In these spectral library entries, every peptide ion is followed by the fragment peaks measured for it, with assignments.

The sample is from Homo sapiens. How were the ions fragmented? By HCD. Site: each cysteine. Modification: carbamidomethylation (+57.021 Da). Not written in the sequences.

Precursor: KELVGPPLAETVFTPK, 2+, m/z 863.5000
> 120.082, 176 "Imm-F"
> 129.104, 368 "y1-H2O"
> 130.087, 101 "y1-NH3"
> 136.077, 149
> 141.103, 28
> 147.114, 179 "y1"
> 181.098, 21
> 183.151, 134
> 185.166, 41 "int LV-CO"
> 197.167, 24
> 213.090, 22
> 213.161, 29 "int LV"
> 215.141, 23 "int EL-CO"
> 226.157, 119 "y2-H2O"
> 240.136, 205 "b2-H2O"
> 243.137, 77 "int EL"
> 244.168, 597 "y2"
> 249.124, 20 "int FT"
> 258.147, 233 "b2"
> 292.167, 20
> 310.179, 159
> 315.169, 66
> 342.206, 26 "int ELV"
> 343.236, 33 "a3"
> 345.216, 160 "y3"
> 353.221, 101 "b3-H2O"
> 354.208, 36 "b3-NH3"
> 357.218, 94
> 371.232, 233 "b3"
> 376.154, 33
> 414.239, 22
> 423.259, 56
> 428.254, 62
> 442.307, 144 "a4"
> 452.289, 95 "b4-H2O"
> 453.280, 21 "b9²⁺"
> 465.203, 31
> 470.301, 473 "b4"
> 474.276, 28 "y4-H2O"
> 492.288, 118 "y4"
> 499.331, 75 "a5"
> 508.281, 35 "int PPLAE"
> 509.313, 92 "b5-H2O"
> 527.324, 311 "b5"
> 559.322, 35 "b11-H2O²⁺"
> 570.332, 26
> 577.741, 22
> 600.341, 150 "y11²⁺"
> 609.341, 23 "b12-NH3²⁺"
> 629.343, 22
> 666.351, 21
> 683.373, 22
> 692.404, 87 "y6"
> 732.854, 85
> 765.414, 26
> 768.436, 80
> 774.374, 29
> 774.861, 29
> 793.424, 23
> 801.877, 65
> 808.867, 26
> 821.449, 77 "y7"
> 830.397, 75
> 831.867, 141
> 832.380, 83
> 833.878, 133
> 840.855, 34
> 841.999, 24
> 854.504, 250 "prec-H2O²⁺"
> 854.994, 210 "prec-NH3²⁺"
> 856.468, 25
> 892.489, 74 "y8"
> 912.496, 38
> 938.519, 26
> 956.515, 31
> 959.312, 40
> 995.518, 27
> 1013.550, 36
> 1034.612, 27 "b10"
> 1102.628, 166 "y10"
> 1117.640, 36 "b11-H2O"
> 1126.516, 40
> 1127.497, 23
> 1135.655, 67 "b11"
> 1139.391, 25
> 1181.670, 76 "y11-H2O"
> 1199.682, 760 "y11"
> 1234.721, 92 "b12"
> 1256.700, 1000 "y12"
> 1337.789, 23
> 1355.770, 275 "y13"
> 1356.801, 122
> 1357.760, 29
> 1381.782, 83 "b13"
> 1417.573, 79
> 1438.823, 31
> 1464.815, 37 "b14-H2O"
> 1468.862, 110 "y14"
> 1482.844, 206 "b14"
> 1597.904, 31 "y15"
Confidence: 0.99

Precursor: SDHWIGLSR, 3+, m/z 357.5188
> 110.072, 67 "Imm-H"
> 120.081, 11
> 129.103, 14
> 130.066, 124
> 143.118, 83 "int IG-CO"
> 147.113, 17
> 156.077, 15
> 157.061, 10
> 158.093, 28 "y1-NH3"
> 159.092, 125 "Imm-W"
> 171.113, 26 "int IG"
> 173.129, 12 "int LS-CO"
> 175.120, 94 "y1"
> 183.114, 31 "int LS-H2O"
> 183.150, 59
> 187.087, 15
> 188.122, 12 "y3²⁺"
> 198.128, 60
> 201.125, 22 "int LS"
> 203.066, 25 "b2"
> 204.114, 14
> 207.627, 12 "y4-H2O²⁺"
> 211.145, 31
> 245.125, 50 "y2-NH3"
> 253.094, 50 "int DH"
> 262.152, 406 "y2"
> 263.608, 14 "b4²⁺"
> 272.176, 25
> 284.010, 69
> 294.183, 39
> 297.147, 66
> 297.643, 42
> 306.152, 677
> 322.115, 52 "b3-H2O"
> 324.146, 27 "int HW"
> 326.158, 10
> 334.662, 72
> 340.126, 180 "b3"
> 343.197, 11
> 345.227, 12
> 366.185, 26
> 375.236, 227 "y3"
> 390.223, 11
> 390.706, 36
> 391.703, 19
> 393.193, 41
> 397.148, 36
> 397.221, 12
> 400.078, 12
> 408.189, 44
> 409.238, 17
> 414.176, 16
> 414.249, 30 "y4-H2O"
> 415.233, 16 "y4-NH3"
> 423.700, 31
> 432.258, 1000 "y4"
> 434.742, 28 "y7²⁺"
> 435.243, 37
> 439.175, 31 "int DHW"
> 444.295, 28
> 446.732, 15
> 481.251, 43
> 482.236, 29
> 492.259, 47 "y8²⁺"
> 492.760, 57 "y8²⁺ 13C"
> 498.210, 59 "a4"
> 506.278, 133
> 508.198, 11 "b4-H2O"
> 510.233, 32
> 524.268, 53
> 526.206, 162 "b4"
> 543.234, 41
> 545.343, 39 "y5"
> 548.322, 42
> 567.254, 10
> 583.227, 15
> 587.362, 12
> 614.404, 32
> 615.345, 79
> 616.358, 28
> 619.360, 80
> 639.289, 26 "b5"
> 640.292, 33
> 696.315, 77 "b6"
> 731.422, 38 "y6"
> 749.070, 14
Confidence: 0.99

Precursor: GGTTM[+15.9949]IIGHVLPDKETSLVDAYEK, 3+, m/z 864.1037
> 110.071, 255 "Imm-H"
> 120.081, 125
> 129.102, 511 "y1-H2O"
> 130.086, 170 "y1-NH3"
> 136.075, 498 "Imm-Y"
> 147.112, 402 "y1"
> 155.081, 153
> 171.149, 368
> 175.118, 126
> 185.092, 143 "int PD-CO"
> 185.164, 922 "int VL-CO"
> 195.087, 148 "int GH"
> 199.143, 201
> 211.144, 177 "int LP"
> 212.102, 190
> 213.087, 137 "int PD"
> 213.159, 1000 "int VL"
> 216.098, 134 "b3"
> 256.165, 302
> 258.144, 145 "y2-H2O"
> 271.138, 159
> 276.153, 265 "y2"
> 294.156, 201 "int GHV"
> 297.192, 145
> 299.135, 255 "b4-H2O"
> 305.182, 176
> 341.181, 418 "int PDK"
> 400.182, 76 "b5-CH4SO"
> 407.240, 274 "int IGHV"
> 439.218, 222 "y3"
> 440.216, 270
> 442.240, 139
> 446.169, 139 "b5-H2O"
> 464.181, 132 "b5"
> 470.225, 153 "int PDKE"
> 510.254, 619 "y4"
> 513.263, 169 "y9²⁺"
> 520.321, 288
> 559.254, 193 "b6-H2O"
> 577.267, 146 "b6"
> 587.326, 75
> 625.282, 396 "y5"
> 641.825, 228 "y11²⁺"
> 642.335, 192
> 700.410, 203
> 724.351, 345 "y6"
> 738.867, 149 "y13-H2O²⁺"
> 747.867, 756 "y13²⁺"
> 752.384, 136
> 771.396, 210
> 783.909, 164
> 785.491, 263
> 792.413, 178 "y21³⁺"
> 804.409, 246 "y14²⁺"
> 820.438, 125
> 837.099, 111
> 837.428, 352 "y7"
> 842.776, 247 "prec-CH4SO³⁺"
> 843.106, 419 "prec-CH4SO³⁺ 13C"
> 846.427, 140
> 852.110, 148
> 852.431, 165
> 854.453, 75
> 854.943, 130
> 856.446, 135
> 858.101, 171 "prec-H2O³⁺"
> 858.439, 444 "prec-H2O³⁺ 13C"
> 870.450, 156
> 877.420, 134
> 884.439, 142
> 897.802, 127
> 919.498, 158 "b10-CH4SO"
> 922.470, 241 "y16²⁺"
> 924.463, 563 "y8"
> 950.982, 597 "y17²⁺"
> 982.439, 189
> 983.496, 371 "b10"
> 985.493, 211
> 1007.526, 575 "y18²⁺"
> 1013.483, 117
> 1025.509, 706 "y9"
> 1032.580, 267 "b11-CH4SO"
> 1041.550, 132
> 1064.067, 372 "y19²⁺"
> 1081.498, 400
> 1082.488, 222
> 1096.579, 750 "b11"
> 1098.575, 238
> 1105.593, 138 "y20-CH4SO²⁺"
> 1106.081, 182
> 1137.586, 145 "y20²⁺"
> 1154.556, 415 "y10"
> 1156.598, 178
> 1250.583, 130
> 1282.654, 151 "y11"
> 1397.676, 134 "y12"
> 1494.729, 631 "y13"
> 1496.756, 182
> 1607.826, 75 "y14"
> 1608.796, 117
Confidence: 0.99

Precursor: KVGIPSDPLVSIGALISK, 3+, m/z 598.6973
> 115.087, 40
> 116.071, 30
> 120.081, 19
> 129.102, 286 "y1-H2O"
> 129.110, 22
> 130.086, 32 "y1-NH3"
> 143.118, 26 "int GI-CO"
> 147.113, 84 "y1"
> 150.576, 15
> 157.097, 17 "int VG"
> 157.133, 15 "int AL-CO"
> 159.113, 28 "int VS-CO"
> 167.082, 23 "int PS-H2O"
> 171.113, 25 "int GI"
> 173.129, 325 "int SI-CO"
> 183.149, 231
> 185.092, 62 "int PS"
> 185.129, 24 "int AL"
> 187.108, 27 "int VS"
> 193.180, 15
> 196.061, 19
> 197.129, 41
> 197.165, 97
> 199.108, 18
> 200.176, 22 "a2"
> 201.123, 42 "int SI"
> 211.144, 279 "b2-NH3"
> 216.134, 72 "y2-H2O"
> 225.159, 16
> 234.145, 348 "y2"
> 240.134, 22 "int SIG-H2O"
> 242.150, 371 "int IGA"
> 258.145, 38 "int SIG"
> 266.151, 23
> 282.109, 194 "int PSD-H2O"
> 282.181, 25
> 284.010, 18
> 284.161, 22
> 288.203, 15
> 300.119, 324 "int PSD"
> 310.213, 200 "int PLV"
> 311.172, 205
> 311.205, 23
> 326.171, 22 "int DPL"
> 327.239, 91
> 329.182, 114 "int SIGA"
> 329.216, 22 "y3-H2O"
> 339.239, 19
> 347.229, 242 "y3"
> 351.202, 37
> 353.254, 21
> 355.235, 145 "int IGAL"
> 370.281, 108 "a4"
> 379.234, 33
> 381.250, 23 "b4-NH3"
> 383.727, 38
> 397.170, 64 "int PSDP"
> 397.242, 33 "int PLVS"
> 397.724, 102 "b8²⁺"
> 398.276, 522 "b4"
> 399.187, 24
> 414.273, 34
> 424.255, 226
> 433.357, 60
> 440.268, 27
> 442.265, 130
> 450.273, 36
> 460.313, 109 "y4"
> 464.971, 19
> 466.338, 41
> 482.260, 110
> 485.304, 38
> 497.348, 19
> 510.257, 158 "int PSDPL"
> 510.325, 35 "int PLVSI"
> 531.352, 115 "y5"
> 537.341, 67
> 564.352, 32 "b6-H2O"
> 570.363, 26 "y6-H2O"
> 581.333, 27
> 582.355, 38
> 588.372, 1000 "y6"
> 591.315, 67
> 608.414, 21
> 609.323, 188 "int PSDPLV"
> 638.345, 23
> 661.359, 23
> 679.374, 108 "b7-H2O"
> 697.387, 521 "b7"
> 701.456, 236 "y7"
> 725.364, 23
> 734.407, 20
> 765.449, 91
> 770.480, 20 "y8-H2O"
> 788.488, 701 "y8"
> 794.443, 163 "b8"
> 887.554, 234 "y9"
> 907.523, 388 "b9"
> 1007.622, 25
> 1075.606, 31 "b11-H2O"
Confidence: 0.99

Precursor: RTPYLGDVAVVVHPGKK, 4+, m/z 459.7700
> 110.071, 66 "Imm-H"
> 112.087, 18 "Imm-R-NH3"
> 120.081, 48
> 127.050, 20
> 129.102, 94 "y1-H2O"
> 130.086, 26 "y1-NH3"
> 136.075, 58 "Imm-Y"
> 143.117, 131 "int LG-CO"
> 145.060, 20 "int GD-CO"
> 147.112, 44 "y1"
> 158.092, 17
> 161.037, 20
> 164.110, 137
> 171.112, 149 "int LG"
> 171.148, 68 "int VV-CO"
> 173.055, 30 "int GD"
> 173.128, 41
> 175.118, 108
> 178.107, 21 "b3²⁺"
> 186.123, 25 "int GK"
> 187.107, 108 "int DV-CO"
> 189.032, 19
> 189.069, 20
> 199.144, 48 "int VV"
> 199.180, 17
> 201.123, 22
> 214.129, 18
> 215.102, 51 "int DV"
> 215.137, 25
> 217.063, 22
> 225.158, 25
> 226.118, 22
> 233.127, 21
> 235.117, 23 "int HP"
> 237.133, 20 "int VH"
> 244.128, 29
> 245.642, 57
> 258.155, 125 "b2"
> 270.089, 48
> 270.180, 90 "int VAV"
> 272.123, 154 "int GDV"
> 275.207, 16 "y2"
> 283.174, 75 "int PGK"
> 283.673, 15 "y5²⁺"
> 286.139, 103 "int LGD"
> 288.101, 32
> 304.160, 20
> 311.182, 35
> 315.165, 22
> 316.179, 24 "b5²⁺"
> 325.149, 23
> 330.693, 16
> 332.227, 39 "y3"
> 333.206, 24 "y6²⁺"
> 336.202, 64 "int VVH"
> 343.160, 118 "int GDVA"
> 355.208, 20 "b3"
> 369.248, 24 "int VAVV"
> 382.741, 118 "y7²⁺"
> 385.208, 25 "int LGDV"
> 400.265, 33
> 411.273, 37 "y4-H2O"
> 414.234, 22
> 429.284, 387 "y4"
> 430.240, 30
> 430.294, 82
> 432.276, 114 "y8²⁺"
> 435.272, 29 "int VVVH"
> 442.227, 55
> 467.793, 180 "y9²⁺"
> 490.284, 264
> 506.307, 39
> 517.331, 37 "y10²⁺"
> 518.271, 1000 "b4"
> 541.297, 34
> 548.327, 58
> 566.338, 152 "y5"
> 573.331, 19
> 574.841, 24 "y11²⁺"
> 603.346, 210 "y12²⁺"
> 615.287, 20
> 618.368, 27
> 631.355, 115 "b5"
> 660.385, 20 "a6"
> 665.407, 250 "y6"
> 674.368, 16
> 688.374, 61 "b6"
> 692.368, 24
> 702.392, 77
> 717.439, 17
> 744.333, 40
> 764.474, 345 "y7"
> 785.404, 16
> 788.471, 22
> 789.431, 16
> 803.402, 314 "b7"
> 863.542, 174 "y8"
> 884.469, 16
> 902.475, 17 "b8"
> 934.578, 114 "y9"
Confidence: 0.90

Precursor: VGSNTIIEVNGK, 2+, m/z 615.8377
> 86.097, 571 "Imm-L/I"
> 87.056, 120 "Imm-N"
> 88.106, 70
> 101.071, 208
> 102.055, 172 "Imm-E"
> 104.053, 54
> 110.071, 320
> 120.081, 127
> 129.102, 285 "a2"
> 133.043, 51
> 133.127, 145
> 136.075, 71
> 143.117, 64
> 145.061, 47 "int GS"
> 147.113, 174 "y1"
> 151.137, 109
> 155.081, 46
> 157.061, 56
> 157.097, 408 "b2"
> 169.096, 63
> 173.092, 64
> 173.128, 51
> 181.139, 56
> 187.108, 254 "y2-NH3"
> 197.128, 66 "int TI-H2O"
> 201.087, 48
> 201.123, 175 "int EV-CO"
> 202.082, 172 "int SN"
> 204.134, 220 "y2"
> 215.103, 70
> 215.139, 170 "int TI"
> 216.097, 72 "int NT"
> 217.082, 61
> 225.098, 54
> 226.118, 68 "b3-H2O"
> 229.118, 64 "int EV"
> 231.097, 68
> 243.133, 151 "int IE"
> 244.092, 129
> 244.130, 193 "b3"
> 256.129, 51
> 259.101, 65 "int GSN"
> 260.197, 47
> 267.109, 51
> 287.135, 56
> 301.151, 69 "y3-NH3"
> 303.129, 137 "int SNT"
> 310.114, 45
> 318.177, 449 "y3"
> 340.160, 55 "b4-H2O"
> 342.140, 199
> 357.174, 56
> 375.229, 70
> 399.146, 105
> 414.199, 57
> 417.245, 379 "y4"
> 418.297, 69
> 424.185, 64
> 441.206, 135 "b5-H2O"
> 442.193, 56 "b5-NH3"
> 455.227, 72
> 473.229, 46
> 485.272, 46 "y9-H2O²⁺"
> 489.321, 54
> 515.271, 140
> 528.274, 124 "y5-H2O"
> 528.788, 140 "y10-H2O²⁺"
> 529.256, 49 "y5-NH3"
> 546.286, 555 "y5"
> 554.293, 49 "b6-H2O"
> 557.302, 73 "y11-H2O²⁺"
> 557.788, 64 "y11-NH3²⁺"
> 601.391, 57
> 602.400, 67
> 606.840, 52 "prec-H2O²⁺"
> 642.336, 56 "y6-NH3"
> 659.372, 1000 "y6"
> 692.383, 50
> 714.479, 68
> 715.481, 159
> 734.340, 175
> 734.448, 49
> 772.453, 550 "y7"
> 795.384, 52
> 796.390, 66
> 800.460, 136
> 814.553, 55
> 873.506, 297 "y8"
> 883.392, 49
> 884.409, 59
> 898.432, 47
> 922.529, 60
> 929.577, 53
> 987.535, 137 "y9"
> 1016.450, 181
> 1029.535, 47
> 1074.582, 160 "y10"
> 1113.568, 49
> 1114.563, 53 "y11-NH3"
> 1131.596, 242 "y11"
Confidence: 0.99